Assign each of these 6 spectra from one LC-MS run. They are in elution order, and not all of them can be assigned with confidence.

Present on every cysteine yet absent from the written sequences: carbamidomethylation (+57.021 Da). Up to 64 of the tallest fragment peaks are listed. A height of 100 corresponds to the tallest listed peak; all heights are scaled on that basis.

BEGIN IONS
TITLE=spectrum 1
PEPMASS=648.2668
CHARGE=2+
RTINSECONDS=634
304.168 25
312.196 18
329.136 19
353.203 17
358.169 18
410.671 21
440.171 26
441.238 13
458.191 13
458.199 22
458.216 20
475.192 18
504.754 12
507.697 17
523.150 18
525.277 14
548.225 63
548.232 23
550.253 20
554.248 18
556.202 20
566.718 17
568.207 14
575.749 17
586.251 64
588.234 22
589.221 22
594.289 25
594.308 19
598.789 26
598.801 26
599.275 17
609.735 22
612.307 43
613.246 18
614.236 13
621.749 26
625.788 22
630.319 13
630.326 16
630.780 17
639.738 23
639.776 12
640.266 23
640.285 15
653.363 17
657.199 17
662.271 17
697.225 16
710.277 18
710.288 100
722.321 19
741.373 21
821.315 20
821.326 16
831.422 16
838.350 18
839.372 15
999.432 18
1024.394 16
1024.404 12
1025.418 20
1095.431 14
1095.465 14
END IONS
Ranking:
1) AEAGEQPGT[Phospho]AER 99%
Labelled peaks:
- y3-17, 358.169
- y7-18^2+, 410.671
- b5-18, 440.171
- b5, 458.191
- y8-18^2+, 475.192
- y10^2+, 548.225
- y4, 556.202
- b6, 586.251
- precursor-98^2+, 599.275
- y6-98, 612.307
- y5, 613.246
- y6, 710.288
- b8-18, 722.321
- y7-17, 821.315
- y7, 838.350
- y9, 1024.404
- y10, 1095.431

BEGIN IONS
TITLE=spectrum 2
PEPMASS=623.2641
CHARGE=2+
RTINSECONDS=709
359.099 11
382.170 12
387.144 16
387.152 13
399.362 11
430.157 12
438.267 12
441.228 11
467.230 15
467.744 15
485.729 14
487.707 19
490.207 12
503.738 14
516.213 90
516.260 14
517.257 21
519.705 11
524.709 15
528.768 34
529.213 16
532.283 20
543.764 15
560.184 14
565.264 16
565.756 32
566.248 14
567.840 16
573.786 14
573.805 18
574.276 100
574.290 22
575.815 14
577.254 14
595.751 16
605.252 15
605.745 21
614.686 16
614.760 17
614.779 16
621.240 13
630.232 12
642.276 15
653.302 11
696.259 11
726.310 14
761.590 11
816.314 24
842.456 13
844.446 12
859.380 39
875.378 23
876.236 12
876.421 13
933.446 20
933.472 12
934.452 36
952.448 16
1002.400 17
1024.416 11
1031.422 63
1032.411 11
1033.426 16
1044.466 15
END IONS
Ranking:
1) DVGDTCS[Phospho]VGKK 90%
2) DVGDT[Phospho]CSVGKK 10%
The site of the modification is ambiguous.
Labelled peaks (top candidate):
- b4, 387.152
- y9-98^2+, 467.230
- y8^2+, 487.707
- y9^2+, 516.213
- y10^2+, 565.756
- precursor-98^2+, 574.276
- precursor-17^2+, 614.760
- b8-98, 816.314
- y7, 859.380
- y8-98, 876.421
- y9-98, 933.446
- y9, 1031.422

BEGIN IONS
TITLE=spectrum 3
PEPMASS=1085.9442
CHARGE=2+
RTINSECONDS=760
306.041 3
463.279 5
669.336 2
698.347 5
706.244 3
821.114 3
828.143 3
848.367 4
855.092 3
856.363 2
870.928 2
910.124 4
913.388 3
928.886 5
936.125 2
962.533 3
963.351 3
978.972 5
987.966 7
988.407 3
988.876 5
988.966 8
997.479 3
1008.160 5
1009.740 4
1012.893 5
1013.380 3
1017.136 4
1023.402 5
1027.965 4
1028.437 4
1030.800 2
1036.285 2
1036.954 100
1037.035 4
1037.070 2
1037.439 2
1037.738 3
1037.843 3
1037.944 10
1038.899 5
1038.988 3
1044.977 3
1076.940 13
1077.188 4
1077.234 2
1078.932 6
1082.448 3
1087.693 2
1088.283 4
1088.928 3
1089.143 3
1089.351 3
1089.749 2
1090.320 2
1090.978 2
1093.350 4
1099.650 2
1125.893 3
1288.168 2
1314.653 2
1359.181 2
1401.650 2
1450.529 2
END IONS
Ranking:
1) S[Phospho]EEEQSSSSVKKDET[Phospho]NVK 45%
2) S[Phospho]EEEQSSSS[Phospho]VKKDETNVK 10%
3) SEEEQS[Phospho]SSSVKKDET[Phospho]NVK 10%
4) S[Phospho]EEEQSSS[Phospho]SVKKDETNVK 5%
5) another sequence or form 30%
The site of the modification is ambiguous.
Labelled peaks (top candidate):
- y7, 913.388
- b16^2+, 963.351
- b17^2+, 1012.893
- precursor-98^2+, 1036.954
- precursor-18^2+, 1076.940
- y11, 1314.653
- y12, 1401.650

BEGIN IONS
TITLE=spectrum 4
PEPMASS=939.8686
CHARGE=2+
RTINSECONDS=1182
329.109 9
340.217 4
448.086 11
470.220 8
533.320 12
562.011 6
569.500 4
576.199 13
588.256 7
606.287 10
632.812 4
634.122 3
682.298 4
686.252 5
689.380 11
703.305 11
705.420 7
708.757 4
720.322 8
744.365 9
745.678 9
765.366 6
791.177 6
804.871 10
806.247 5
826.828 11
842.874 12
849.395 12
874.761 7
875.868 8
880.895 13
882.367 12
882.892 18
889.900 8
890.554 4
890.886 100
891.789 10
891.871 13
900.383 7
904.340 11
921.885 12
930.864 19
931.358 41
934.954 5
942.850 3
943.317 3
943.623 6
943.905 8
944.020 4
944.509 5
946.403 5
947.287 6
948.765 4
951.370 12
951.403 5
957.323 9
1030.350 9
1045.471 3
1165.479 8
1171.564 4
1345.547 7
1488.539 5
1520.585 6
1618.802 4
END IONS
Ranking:
1) KQS[Phospho]FDDNDSEELEDK 85%
2) another sequence or form 15%
Labelled peaks:
- b5, 686.252
- b6-98, 703.305
- y14-98^2+, 826.828
- y7, 849.395
- precursor-98^2+, 890.886
- precursor-18^2+, 930.864
- precursor-17^2+, 931.358
- y8-18, 946.403
- b8, 1030.350
- b12, 1488.539

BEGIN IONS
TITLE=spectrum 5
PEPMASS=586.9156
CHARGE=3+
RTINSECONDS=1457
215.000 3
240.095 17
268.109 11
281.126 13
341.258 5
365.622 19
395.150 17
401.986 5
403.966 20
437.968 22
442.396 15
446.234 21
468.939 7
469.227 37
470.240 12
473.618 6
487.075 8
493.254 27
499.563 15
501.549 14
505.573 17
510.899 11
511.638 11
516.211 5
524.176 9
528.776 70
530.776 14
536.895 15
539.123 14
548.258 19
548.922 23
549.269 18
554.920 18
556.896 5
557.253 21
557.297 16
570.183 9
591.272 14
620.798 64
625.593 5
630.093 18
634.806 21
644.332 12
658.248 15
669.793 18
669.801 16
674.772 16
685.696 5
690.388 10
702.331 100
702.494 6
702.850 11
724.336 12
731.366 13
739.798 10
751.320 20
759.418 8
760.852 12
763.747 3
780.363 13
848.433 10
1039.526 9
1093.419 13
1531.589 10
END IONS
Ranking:
1) EQYS[Phospho]DAPEEIRDAR 90%
Labelled peaks:
- b2-18, 240.095
- internal-PEEI, 469.227
- y8^2+, 493.254
- y9^2+, 528.776
- y11-98^2+, 620.798
- y11^2+, 669.793
- y12-98^2+, 702.331
- y12^2+, 751.320
- y6, 759.418
- y9-17, 1039.526

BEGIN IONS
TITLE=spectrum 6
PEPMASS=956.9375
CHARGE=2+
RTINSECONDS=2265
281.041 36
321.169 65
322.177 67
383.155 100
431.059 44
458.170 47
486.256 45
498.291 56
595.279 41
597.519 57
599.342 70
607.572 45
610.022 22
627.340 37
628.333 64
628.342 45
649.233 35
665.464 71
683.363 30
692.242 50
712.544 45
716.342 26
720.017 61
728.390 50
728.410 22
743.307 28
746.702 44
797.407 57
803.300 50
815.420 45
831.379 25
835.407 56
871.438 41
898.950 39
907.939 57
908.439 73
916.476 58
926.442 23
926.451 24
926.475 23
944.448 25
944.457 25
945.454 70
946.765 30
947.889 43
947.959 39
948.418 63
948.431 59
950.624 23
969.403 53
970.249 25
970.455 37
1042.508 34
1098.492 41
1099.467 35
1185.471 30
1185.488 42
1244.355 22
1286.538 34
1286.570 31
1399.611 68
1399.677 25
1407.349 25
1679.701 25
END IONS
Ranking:
1) EVDGLLTSEPMGS[Phospho]PVSSK 65%
2) EVDGLLTSEPMGSPVSS[Phospho]K 10%
3) EVDGLLTSEPMGSPVS[Phospho]SK 10%
The site of the modification is ambiguous.
Labelled peaks (top candidate):
- b4-18, 383.155
- a6, 599.342
- b6, 627.340
- b7, 728.390
- b8-18, 797.407
- b8, 815.420
- y9-98, 871.438
- precursor-98^2+, 907.939
- precursor-98^2+ isotope, 908.439
- b9-18, 926.451
- b9, 944.457
- precursor-17^2+, 948.418
- y9, 969.403
- y11, 1185.488
- y12, 1286.538
- y13, 1399.611
- b16, 1679.701

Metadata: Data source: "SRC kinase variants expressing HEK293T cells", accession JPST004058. The origin of the sample is Homo sapiens. Recorded for this sample: strain: HEK293T; material: cell lysate; extract: TiO2 phosphopeptide enrichment. The protease here was trypsin.